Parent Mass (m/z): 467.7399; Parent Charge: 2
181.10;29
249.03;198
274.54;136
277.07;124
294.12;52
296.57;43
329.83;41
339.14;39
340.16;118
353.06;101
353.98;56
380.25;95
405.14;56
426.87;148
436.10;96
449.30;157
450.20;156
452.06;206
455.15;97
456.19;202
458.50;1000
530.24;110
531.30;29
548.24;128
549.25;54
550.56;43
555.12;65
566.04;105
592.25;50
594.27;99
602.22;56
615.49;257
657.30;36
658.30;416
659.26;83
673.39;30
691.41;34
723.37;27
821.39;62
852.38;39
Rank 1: IYQDAYR(+6.02) - fairly high, 95%
Monoisotopic mass: 933.4652 Da
Precursor error: +0.1 ppm
Explained intensity: 44%
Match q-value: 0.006
Protein's organism: Homo sapiens
Peak assignments:
ion	m/z
y(1)+ +R(+6.02)	181.10
y(4)+ +DAY	530.24
y(5)+ +Q	658.30
y(5)++	329.83
y(6)+ +Y	821.39
b(2)+ +IY	277.07
b(3)+ +Q	405.14
a(2)+	249.03
prec-H2O++	458.50
y(4)+ isotope	531.30
y(5)+ isotope	659.26

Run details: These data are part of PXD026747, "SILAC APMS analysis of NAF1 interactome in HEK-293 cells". This sample is of Homo sapiens origin. Sample conditions: strain: Flp-In T-REx 293; material: cells; time: 3 h induction. Proteolytic enzyme: trypsin. Instrument used: LTQ Orbitrap Elite. Low-resolution MS/MS; allow 0.5 m/z on fragment masses.